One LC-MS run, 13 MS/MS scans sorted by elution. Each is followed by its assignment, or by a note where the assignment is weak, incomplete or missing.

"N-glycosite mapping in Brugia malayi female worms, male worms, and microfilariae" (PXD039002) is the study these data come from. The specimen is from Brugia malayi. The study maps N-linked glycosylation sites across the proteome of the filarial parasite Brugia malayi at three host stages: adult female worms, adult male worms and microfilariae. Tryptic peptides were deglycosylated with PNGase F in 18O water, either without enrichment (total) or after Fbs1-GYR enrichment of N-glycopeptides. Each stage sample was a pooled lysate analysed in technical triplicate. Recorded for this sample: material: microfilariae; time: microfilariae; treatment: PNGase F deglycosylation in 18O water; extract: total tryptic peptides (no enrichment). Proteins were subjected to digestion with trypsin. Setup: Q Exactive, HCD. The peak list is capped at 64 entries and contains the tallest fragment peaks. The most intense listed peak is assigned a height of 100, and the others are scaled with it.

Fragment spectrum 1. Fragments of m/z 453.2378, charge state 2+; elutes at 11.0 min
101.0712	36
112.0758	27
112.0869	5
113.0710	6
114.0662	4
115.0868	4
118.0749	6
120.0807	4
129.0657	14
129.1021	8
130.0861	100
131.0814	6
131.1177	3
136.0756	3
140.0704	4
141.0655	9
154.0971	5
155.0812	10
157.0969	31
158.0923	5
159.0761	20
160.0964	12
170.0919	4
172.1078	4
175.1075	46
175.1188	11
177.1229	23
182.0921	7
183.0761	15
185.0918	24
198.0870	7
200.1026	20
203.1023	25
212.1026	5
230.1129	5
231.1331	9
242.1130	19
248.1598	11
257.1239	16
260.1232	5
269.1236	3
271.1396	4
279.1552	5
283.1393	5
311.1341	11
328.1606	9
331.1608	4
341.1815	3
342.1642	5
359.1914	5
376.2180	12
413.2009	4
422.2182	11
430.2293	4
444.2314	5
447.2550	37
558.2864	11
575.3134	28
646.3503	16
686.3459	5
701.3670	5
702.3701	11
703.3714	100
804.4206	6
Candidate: TTGAQAQAR via the M+2 peak, tentative
Ions assigned: 175.1188 is y1; 701.3670 is y7; 203.1023 is b2; 260.1232 is b3; 331.1608 is b4; 158.0923 is y1-17; 185.0918 is b2-18; 242.1130 is b3-18; 175.1075 is a2; 101.0712 is Q immonium; 112.0869 is R-17 immonium; 702.3701 is y7 M+1; 703.3714 is y7 M+2

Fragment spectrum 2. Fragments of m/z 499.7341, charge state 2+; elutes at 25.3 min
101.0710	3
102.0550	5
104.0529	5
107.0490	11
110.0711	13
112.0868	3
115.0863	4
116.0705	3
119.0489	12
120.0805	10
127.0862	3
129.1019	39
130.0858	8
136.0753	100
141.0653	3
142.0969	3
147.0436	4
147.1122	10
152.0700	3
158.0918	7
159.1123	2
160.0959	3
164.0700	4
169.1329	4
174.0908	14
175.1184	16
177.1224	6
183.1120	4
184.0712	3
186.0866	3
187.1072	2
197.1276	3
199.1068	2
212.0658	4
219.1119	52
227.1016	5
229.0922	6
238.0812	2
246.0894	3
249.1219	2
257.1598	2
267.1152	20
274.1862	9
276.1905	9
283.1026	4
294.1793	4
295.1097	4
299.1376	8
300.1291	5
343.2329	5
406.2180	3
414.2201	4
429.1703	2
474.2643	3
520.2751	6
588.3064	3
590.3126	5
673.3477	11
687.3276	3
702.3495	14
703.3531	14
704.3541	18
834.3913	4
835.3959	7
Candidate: YMNNAEVR via the M+2 peak, leaning
Ions assigned: 175.1184 is y1; 274.1862 is y2; 474.2643 is y4; 588.3064 is y5; 702.3495 is y6; 295.1097 is b2; 158.0918 is y1-17; 257.1598 is y2-17; 267.1152 is a2; 300.1291 is NNA internal; 429.1703 is NNAE internal; 102.0550 is E immonium; 104.0529 is M immonium; 112.0868 is R-17 immonium; 136.0753 is Y immonium; 703.3531 is y6 M+1; 704.3541 is y6 M+2

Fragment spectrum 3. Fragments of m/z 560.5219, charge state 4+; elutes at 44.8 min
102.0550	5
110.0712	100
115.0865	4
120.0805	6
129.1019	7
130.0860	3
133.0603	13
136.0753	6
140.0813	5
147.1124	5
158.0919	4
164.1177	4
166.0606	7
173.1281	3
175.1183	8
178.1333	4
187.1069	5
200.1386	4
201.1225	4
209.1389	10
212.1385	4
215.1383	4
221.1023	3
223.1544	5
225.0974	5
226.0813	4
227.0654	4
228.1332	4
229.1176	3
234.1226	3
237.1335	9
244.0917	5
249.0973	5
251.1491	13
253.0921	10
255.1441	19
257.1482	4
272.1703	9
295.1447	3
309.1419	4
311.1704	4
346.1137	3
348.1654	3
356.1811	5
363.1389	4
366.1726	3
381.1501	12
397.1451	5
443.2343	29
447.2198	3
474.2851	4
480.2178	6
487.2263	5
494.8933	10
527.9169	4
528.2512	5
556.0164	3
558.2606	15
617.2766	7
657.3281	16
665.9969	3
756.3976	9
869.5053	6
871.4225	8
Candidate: DQHVHLENLGSHDVVDGNPR via the M+1 peak, confident
Ions assigned: 175.1183 is y1; 272.1703 is y2; 443.2343 is y4; 558.2606 is y5; 657.3281 is y6; 756.3976 is y7; 871.4225 is y8; 244.0917 is b2; 381.1501 is b3; 480.2178 is b4; 617.2766 is b5; 309.1419 is b5^2; 487.2263 is b8^2; 494.8933 is b13^3; 527.9169 is b14^3; 158.0919 is y1-17; 255.1441 is y2-17; 226.0813 is b2-18; 227.0654 is b2-17; 363.1389 is b3-18; 556.0164 is precursor-17^4; 200.1386 is NL-28 internal; 209.1389 is HV-28 internal; 223.1544 is HL-28 internal; 225.0974 is SH internal; 228.1332 is NL internal; 237.1335 is HV internal; 251.1491 is HL internal; 253.0921 is HD internal; 397.1451 is GSHD internal; 102.0550 is E immonium; 110.0712 is H immonium; 528.2512 is b14^3 M+1

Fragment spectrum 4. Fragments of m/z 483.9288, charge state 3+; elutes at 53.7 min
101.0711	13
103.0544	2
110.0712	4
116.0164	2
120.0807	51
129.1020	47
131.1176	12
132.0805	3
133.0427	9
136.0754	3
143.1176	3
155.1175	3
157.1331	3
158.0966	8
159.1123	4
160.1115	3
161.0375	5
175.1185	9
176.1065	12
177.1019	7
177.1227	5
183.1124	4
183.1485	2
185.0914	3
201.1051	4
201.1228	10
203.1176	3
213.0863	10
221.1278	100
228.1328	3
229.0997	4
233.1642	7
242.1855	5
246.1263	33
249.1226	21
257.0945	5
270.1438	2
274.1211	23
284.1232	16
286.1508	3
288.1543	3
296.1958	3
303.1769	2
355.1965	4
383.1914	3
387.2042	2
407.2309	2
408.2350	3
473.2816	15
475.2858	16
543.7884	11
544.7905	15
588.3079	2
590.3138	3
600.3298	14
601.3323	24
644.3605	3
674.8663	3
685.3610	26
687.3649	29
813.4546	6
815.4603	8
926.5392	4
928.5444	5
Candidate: TFIC(+57.02)IKPDAVQR via the M+2 peak, fairly confident
Ions assigned: 175.1185 is y1; 303.1769 is y2; 473.2816 is y4; 588.3079 is y5; 685.3610 is y6; 813.4546 is y7; 407.2309 is y7^2; 926.5392 is y8; 543.7884 is y9^2; 600.3298 is y10^2; 249.1226 is b2; 286.1508 is y2-17; 221.1278 is a2; 284.1232 is PDA internal; 383.1914 is PDAV internal; 387.2042 is IC(+57.02)I internal; 101.0711 is Q immonium; 120.0807 is F immonium; 133.0427 is C(cam) immonium

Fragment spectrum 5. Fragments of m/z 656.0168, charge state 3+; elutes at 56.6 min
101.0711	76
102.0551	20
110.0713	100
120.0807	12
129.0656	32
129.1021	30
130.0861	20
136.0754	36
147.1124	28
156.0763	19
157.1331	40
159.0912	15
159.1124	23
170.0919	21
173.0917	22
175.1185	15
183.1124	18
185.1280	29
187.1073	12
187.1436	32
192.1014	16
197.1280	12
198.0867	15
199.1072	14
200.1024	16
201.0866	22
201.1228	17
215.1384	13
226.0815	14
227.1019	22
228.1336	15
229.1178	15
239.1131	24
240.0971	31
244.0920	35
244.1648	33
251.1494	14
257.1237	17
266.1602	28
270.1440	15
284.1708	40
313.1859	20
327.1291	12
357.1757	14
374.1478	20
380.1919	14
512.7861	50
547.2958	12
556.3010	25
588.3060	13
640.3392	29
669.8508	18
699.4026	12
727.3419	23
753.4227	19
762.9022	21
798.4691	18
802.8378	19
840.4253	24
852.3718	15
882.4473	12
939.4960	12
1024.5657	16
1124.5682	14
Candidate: LAQQSVTLDQQINEIHK via the M+1 peak, fairly confident
Ions assigned: 147.1124 is y1; 284.1708 is y2; 640.3392 is y5; 753.4227 is y6; 1124.5682 is y9; 669.8508 is y11^2; 762.9022 is y13^2; 185.1280 is b2; 313.1859 is b3; 129.1021 is y1-18; 130.0861 is y1-17; 266.1602 is y2-18; 882.4473 is y15-17^2; 157.1331 is a2; 357.1757 is LDQ internal; 380.1919 is EIH internal; 101.0711 is Q immonium; 102.0551 is E immonium; 110.0713 is H immonium

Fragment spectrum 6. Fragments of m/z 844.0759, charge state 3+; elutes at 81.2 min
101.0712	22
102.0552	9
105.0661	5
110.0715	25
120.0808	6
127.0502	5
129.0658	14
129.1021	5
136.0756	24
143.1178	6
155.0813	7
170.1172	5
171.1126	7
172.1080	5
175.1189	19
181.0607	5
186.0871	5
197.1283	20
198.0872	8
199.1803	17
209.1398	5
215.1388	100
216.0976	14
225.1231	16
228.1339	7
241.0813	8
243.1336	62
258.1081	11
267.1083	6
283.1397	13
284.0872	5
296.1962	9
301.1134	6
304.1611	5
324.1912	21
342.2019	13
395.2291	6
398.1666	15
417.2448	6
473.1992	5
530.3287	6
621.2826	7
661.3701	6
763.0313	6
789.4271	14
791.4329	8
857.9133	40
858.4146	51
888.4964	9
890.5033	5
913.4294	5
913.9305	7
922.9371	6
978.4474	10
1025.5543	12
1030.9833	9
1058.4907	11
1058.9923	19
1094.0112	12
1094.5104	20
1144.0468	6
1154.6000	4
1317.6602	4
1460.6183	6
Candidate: ELVAGSQEPGQDYEHVQMLIER via the M+2 peak, confident
Ions assigned: 175.1189 is y1; 304.1611 is y2; 417.2448 is y3; 530.3287 is y4; 661.3701 is y5; 789.4271 is y6; 888.4964 is y7; 1025.5543 is y8; 1154.6000 is y9; 1317.6602 is y10; 857.9133 is y14^2; 1058.4907 is y18^2; 1094.0112 is y19^2; 243.1336 is b2; 342.2019 is b3; 913.4294 is y15-18^2; 225.1231 is b2-18; 324.1912 is b3-18; 395.2291 is b4-18; 102.0552 is a1; 215.1388 is a2; 129.0658 is AG internal; 143.1178 is VA-28 internal; 155.0813 is PG internal; 171.1126 is VA internal; 186.0871 is GQ internal; 198.0872 is SQ-18 internal; 216.0976 is SQ internal; 228.1339 is VQ internal; 258.1081 is QE internal; 267.1083 is EH internal; 283.1397 is PGQ internal; 301.1134 is GQD internal; 398.1666 is PGQD internal; 101.0712 is Q immonium; 110.0715 is H immonium; 136.0756 is Y immonium; 858.4146 is y14^2 M+1; 913.9305 is y15-18^2 M+1; 1058.9923 is y18^2 M+1; 1094.5104 is y19^2 M+1

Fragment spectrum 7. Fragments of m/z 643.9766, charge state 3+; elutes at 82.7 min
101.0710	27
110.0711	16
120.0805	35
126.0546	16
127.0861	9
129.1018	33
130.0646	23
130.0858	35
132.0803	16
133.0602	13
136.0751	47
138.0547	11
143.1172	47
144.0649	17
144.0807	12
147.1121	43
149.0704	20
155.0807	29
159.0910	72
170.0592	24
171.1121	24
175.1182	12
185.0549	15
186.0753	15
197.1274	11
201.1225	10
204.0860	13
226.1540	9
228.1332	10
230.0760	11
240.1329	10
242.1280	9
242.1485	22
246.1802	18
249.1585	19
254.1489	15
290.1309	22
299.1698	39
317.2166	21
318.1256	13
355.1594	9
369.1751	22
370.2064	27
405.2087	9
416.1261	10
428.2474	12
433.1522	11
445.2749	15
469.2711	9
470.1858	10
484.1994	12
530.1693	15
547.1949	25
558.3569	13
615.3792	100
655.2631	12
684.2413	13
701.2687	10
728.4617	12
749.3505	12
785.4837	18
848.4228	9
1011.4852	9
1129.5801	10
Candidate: WMDNPGVDDNGLGLQAVK via the M+1 peak, confident
Ions assigned: 147.1121 is y1; 246.1802 is y2; 317.2166 is y3; 445.2749 is y4; 558.3569 is y5; 615.3792 is y6; 728.4617 is y7; 785.4837 is y8; 1129.5801 is y11; 318.1256 is b2; 433.1522 is b3; 547.1949 is b4; 701.2687 is b6; 129.1018 is y1-18; 130.0858 is y1-17; 428.2474 is y4-17; 530.1693 is b4-17; 684.2413 is b6-17; 290.1309 is a2; 228.1332 is GLG internal; 254.1489 is PGV internal; 299.1698 is GLQ internal; 369.1751 is PGVD internal; 370.2064 is GLQA internal; 484.1994 is PGVDD internal; 101.0710 is Q immonium; 159.0910 is W immonium

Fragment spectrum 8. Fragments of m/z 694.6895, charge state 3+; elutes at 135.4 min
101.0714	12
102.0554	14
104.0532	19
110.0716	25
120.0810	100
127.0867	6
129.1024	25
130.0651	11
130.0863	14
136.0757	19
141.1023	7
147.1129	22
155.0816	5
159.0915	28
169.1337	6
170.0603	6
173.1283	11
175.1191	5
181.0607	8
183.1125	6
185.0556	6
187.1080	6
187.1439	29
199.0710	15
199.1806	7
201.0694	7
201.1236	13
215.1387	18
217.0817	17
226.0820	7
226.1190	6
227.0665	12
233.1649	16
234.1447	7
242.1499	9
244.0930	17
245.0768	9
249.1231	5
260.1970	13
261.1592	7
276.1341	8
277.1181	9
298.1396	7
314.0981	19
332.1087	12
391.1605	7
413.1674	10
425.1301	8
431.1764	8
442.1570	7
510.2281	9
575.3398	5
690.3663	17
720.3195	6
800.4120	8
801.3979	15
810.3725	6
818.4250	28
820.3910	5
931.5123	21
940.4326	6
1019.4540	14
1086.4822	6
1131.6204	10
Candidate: IFQDSEVMSLLQDESVLK via the M+1 peak, confident
Ions assigned: 147.1129 is y1; 260.1970 is y2; 575.3398 is y5; 690.3663 is y6; 818.4250 is y7; 931.5123 is y8; 1131.6204 is y10; 261.1592 is b2; 720.3195 is b6; 129.1024 is y1-18; 130.0863 is y1-17; 215.1387 is y4-17^2; 800.4120 is y7-18; 801.3979 is y7-17; 1019.4540 is b9-18; 233.1649 is a2; 173.1283 is SL-28 internal; 183.1125 is SL-18 internal; 187.1080 is SV internal; 199.0710 is SE-18 internal; 201.1236 is SL internal; 217.0817 is SE internal; 227.0665 is DE-18 internal; 242.1499 is LQ internal; 244.0930 is QD internal; 245.0768 is DE internal; 276.1341 is FQ internal; 314.0981 is DSE-18 internal; 332.1087 is DSE internal; 391.1605 is FQD internal; 431.1764 is DSEV internal; 101.0714 is Q immonium; 102.0554 is E immonium; 104.0532 is M immonium; 120.0810 is F immonium

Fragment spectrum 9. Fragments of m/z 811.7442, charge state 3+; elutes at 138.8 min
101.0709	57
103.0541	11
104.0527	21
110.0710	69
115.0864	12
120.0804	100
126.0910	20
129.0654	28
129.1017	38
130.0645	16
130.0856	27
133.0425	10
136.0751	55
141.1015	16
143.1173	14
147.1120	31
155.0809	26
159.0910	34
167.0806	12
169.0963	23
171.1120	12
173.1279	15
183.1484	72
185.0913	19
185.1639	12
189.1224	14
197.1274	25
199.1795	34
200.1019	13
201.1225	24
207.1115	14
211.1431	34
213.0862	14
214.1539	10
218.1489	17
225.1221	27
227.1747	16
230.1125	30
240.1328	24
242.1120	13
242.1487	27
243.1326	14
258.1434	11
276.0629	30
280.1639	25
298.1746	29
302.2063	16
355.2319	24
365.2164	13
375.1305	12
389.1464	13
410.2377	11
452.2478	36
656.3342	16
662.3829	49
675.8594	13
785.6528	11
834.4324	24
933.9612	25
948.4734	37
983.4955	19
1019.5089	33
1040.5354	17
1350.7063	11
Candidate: GAAPLSTAWLGMGSLANGDPISFAK via the M+1 peak, fairly confident
Ions assigned: 147.1120 is y1; 218.1489 is y2; 365.2164 is y3; 452.2478 is y4; 662.3829 is y6; 834.4324 is y8; 948.4734 is y9; 1019.5089 is y10; 129.0654 is b2; 200.1019 is b3; 410.2377 is b5; 129.1017 is y1-18; 130.0856 is y1-17; 201.1225 is y2-17; 101.0709 is a2; 240.1328 is AAP internal; 258.1434 is GSL internal; 280.1639 is PLS-18 internal; 298.1746 is PLS internal; 656.3342 is PLSTAW internal; 104.0527 is M immonium; 120.0804 is F immonium; 159.0910 is W immonium

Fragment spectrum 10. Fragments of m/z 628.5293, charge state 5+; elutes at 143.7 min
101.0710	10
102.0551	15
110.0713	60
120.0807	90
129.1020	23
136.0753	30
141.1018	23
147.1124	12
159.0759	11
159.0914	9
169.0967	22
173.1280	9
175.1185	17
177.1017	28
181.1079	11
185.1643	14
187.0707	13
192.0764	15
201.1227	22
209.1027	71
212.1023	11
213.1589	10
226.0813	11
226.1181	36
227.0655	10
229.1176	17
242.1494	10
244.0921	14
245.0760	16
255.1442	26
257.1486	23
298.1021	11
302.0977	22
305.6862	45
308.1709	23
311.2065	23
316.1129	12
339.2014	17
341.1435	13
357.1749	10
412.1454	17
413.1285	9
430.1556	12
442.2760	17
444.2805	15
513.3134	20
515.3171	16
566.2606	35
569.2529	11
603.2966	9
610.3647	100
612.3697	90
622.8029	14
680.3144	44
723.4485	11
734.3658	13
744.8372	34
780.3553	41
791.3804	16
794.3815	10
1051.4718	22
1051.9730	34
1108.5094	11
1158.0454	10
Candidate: AHVTGHTSPNELDEALQDADIVVIPAGLPR via the M+3 peak, confident
Ions assigned: 175.1185 is y1; 442.2760 is y4; 513.3134 is y5; 610.3647 is y6; 305.6862 is y6^2; 723.4485 is y7; 209.1027 is b2; 308.1709 is b3; 603.2966 is b6; 791.3804 is b8; 566.2606 is b11^2; 622.8029 is b12^2; 680.3144 is b13^2; 744.8372 is b14^2; 780.3553 is b15^2; 1051.4718 is b20^2; 255.1442 is y2-17; 181.1079 is a2; 141.1018 is PA-28 internal; 159.0759 is TG internal; 169.0967 is PA internal; 173.1280 is VT-28 internal; 185.1643 is IV-28 internal; 187.0707 is DA internal; 201.1227 is VT internal; 212.1023 is PN internal; 213.1589 is IV internal; 226.0813 is NE-18 internal; 226.1181 is PAG internal; 227.0655 is DE-18 internal; 229.1176 is LD internal; 242.1494 is LQ internal; 244.0921 is NE internal; 245.0760 is DE internal; 298.1021 is DEA-18 internal; 302.0977 is DAD internal; 316.1129 is DEA internal; 339.2014 is IPAG internal; 341.1435 is PNE internal; 357.1749 is NEL internal; 430.1556 is QDAD internal; 569.2529 is PNELD internal; 101.0710 is Q immonium; 102.0551 is E immonium; 110.0713 is H immonium; 1051.9730 is b20^2 M+1

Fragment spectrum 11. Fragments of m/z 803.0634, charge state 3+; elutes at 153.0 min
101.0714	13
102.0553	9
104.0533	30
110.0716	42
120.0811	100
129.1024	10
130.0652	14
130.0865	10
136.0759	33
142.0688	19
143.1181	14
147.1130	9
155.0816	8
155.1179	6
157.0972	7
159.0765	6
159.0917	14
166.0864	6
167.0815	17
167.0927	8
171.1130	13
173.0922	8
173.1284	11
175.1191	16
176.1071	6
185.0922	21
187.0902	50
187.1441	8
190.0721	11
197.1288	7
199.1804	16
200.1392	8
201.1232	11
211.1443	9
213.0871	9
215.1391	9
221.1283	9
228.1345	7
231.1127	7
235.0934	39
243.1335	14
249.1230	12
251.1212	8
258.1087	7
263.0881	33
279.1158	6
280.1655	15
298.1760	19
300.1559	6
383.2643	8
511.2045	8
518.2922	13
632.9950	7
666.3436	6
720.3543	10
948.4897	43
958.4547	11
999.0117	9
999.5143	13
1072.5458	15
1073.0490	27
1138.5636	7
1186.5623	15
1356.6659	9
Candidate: MMFTPSLLEAVLDTHSDETIR via the M+1 peak, fairly confident
Ions assigned: 175.1191 is y1; 518.2922 is y4; 720.3543 is y6; 958.4547 is y8; 1186.5623 is y10; 1356.6659 is y12; 948.4897 is y17^2; 999.0117 is y18^2; 666.3436 is y18^3; 1072.5458 is y19^2; 263.0881 is b2; 511.2045 is b4; 235.0934 is a2; 143.1181 is AV-28 internal; 157.0972 is PS-28 internal; 167.0815 is PS-18 internal; 171.1130 is AV internal; 173.1284 is SL-28 internal; 185.0922 is PS internal; 187.1441 is TI-28 internal; 197.1288 is TI-18 internal; 201.1232 is SL internal; 215.1391 is TI internal; 221.1283 is FT-28 internal; 231.1127 is FT-18 internal; 243.1335 is LE internal; 249.1230 is FT internal; 251.1212 is MF-28 internal; 279.1158 is MF internal; 280.1655 is PSL-18 internal; 298.1760 is PSL internal; 300.1559 is EAV internal; 102.0553 is E immonium; 104.0533 is M immonium; 110.0716 is H immonium; 120.0811 is F immonium; 999.5143 is y18^2 M+1; 1073.0490 is y19^2 M+1

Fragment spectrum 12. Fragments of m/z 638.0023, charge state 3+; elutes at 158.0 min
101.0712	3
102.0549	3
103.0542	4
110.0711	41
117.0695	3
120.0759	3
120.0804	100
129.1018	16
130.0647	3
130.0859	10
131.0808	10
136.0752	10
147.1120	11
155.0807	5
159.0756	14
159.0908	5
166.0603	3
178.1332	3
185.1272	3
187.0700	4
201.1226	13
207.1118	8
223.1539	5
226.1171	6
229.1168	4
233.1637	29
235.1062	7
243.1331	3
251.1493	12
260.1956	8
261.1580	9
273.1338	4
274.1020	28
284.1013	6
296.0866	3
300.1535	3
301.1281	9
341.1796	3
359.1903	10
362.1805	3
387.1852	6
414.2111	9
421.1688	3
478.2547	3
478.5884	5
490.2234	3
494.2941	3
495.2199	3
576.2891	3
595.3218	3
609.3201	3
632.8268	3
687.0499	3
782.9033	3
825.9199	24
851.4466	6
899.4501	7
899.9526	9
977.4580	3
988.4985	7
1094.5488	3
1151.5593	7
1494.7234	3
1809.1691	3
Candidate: IFSADIIYHLEDSFLK via the M+1 peak, confident
Ions assigned: 147.1120 is y1; 260.1956 is y2; 494.2941 is y4; 609.3201 is y5; 851.4466 is y7; 988.4985 is y8; 1151.5593 is y9; 576.2891 is y9^2; 632.8268 is y10^2; 825.9199 is y14^2; 899.4501 is y15^2; 261.1580 is b2; 129.1018 is y1-18; 130.0859 is y1-17; 233.1637 is a2; 131.0808 is SA-28 internal; 159.0756 is SA internal; 187.0700 is AD internal; 201.1226 is DI-28 internal; 207.1118 is FS-28 internal; 223.1539 is HL-28 internal; 229.1168 is DI internal; 235.1062 is FS internal; 243.1331 is LE internal; 251.1493 is HL internal; 273.1338 is YH-28 internal; 274.1020 is SAD internal; 300.1535 is ADI internal; 301.1281 is YH internal; 387.1852 is SADI internal; 414.2111 is IYH internal; 421.1688 is FSAD internal; 495.2199 is HLED internal; 102.0549 is E immonium; 110.0711 is H immonium; 120.0804 is F immonium; 136.0752 is Y immonium; 899.9526 is y15^2 M+1

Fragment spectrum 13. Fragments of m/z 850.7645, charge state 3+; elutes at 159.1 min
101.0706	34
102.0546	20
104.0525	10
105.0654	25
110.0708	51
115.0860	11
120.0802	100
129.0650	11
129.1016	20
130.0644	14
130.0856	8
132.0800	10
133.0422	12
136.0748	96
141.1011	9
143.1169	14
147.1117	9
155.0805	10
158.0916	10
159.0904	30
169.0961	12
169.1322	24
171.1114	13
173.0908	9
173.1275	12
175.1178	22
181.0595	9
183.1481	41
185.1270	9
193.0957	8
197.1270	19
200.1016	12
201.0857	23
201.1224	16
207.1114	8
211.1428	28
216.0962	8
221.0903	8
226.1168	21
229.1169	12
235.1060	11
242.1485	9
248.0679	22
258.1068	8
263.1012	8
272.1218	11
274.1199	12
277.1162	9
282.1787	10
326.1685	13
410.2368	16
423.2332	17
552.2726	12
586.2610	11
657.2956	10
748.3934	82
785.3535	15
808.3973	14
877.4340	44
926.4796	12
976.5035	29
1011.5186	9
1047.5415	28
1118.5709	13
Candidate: SC(+57.02)QPIAQILGYAEAAVEPVEFTR via the M+1 peak, confident
Ions assigned: 175.1178 is y1; 423.2332 is y3; 552.2726 is y4; 748.3934 is y6; 877.4340 is y7; 976.5035 is y8; 1047.5415 is y9; 1118.5709 is y10; 248.0679 is b2; 586.2610 is b5; 657.2956 is b6; 785.3535 is b7; 1011.5186 is b9; 158.0916 is y1-17; 143.1169 is LG-28 internal; 169.1322 is PV-28 internal; 171.1114 is LG internal; 173.0908 is AE-28 internal; 183.1481 is PI-28 internal; 185.1270 is IA internal; 193.0957 is GY-28 internal; 197.1270 is PV internal; 200.1016 is AQ internal; 201.0857 is AE internal; 201.1224 is VE-28 internal; 207.1114 is YA-28 internal; 211.1428 is PI internal; 221.0903 is GY internal; 226.1168 is QP internal; 229.1169 is VE internal; 235.1060 is YA internal; 242.1485 is QI internal; 272.1218 is AEA internal; 277.1162 is EF internal; 282.1787 is PIA internal; 326.1685 is VEP internal; 410.2368 is QPIA internal; 101.0706 is Q immonium; 102.0546 is E immonium; 120.0802 is F immonium; 133.0422 is C(cam) immonium; 136.0748 is Y immonium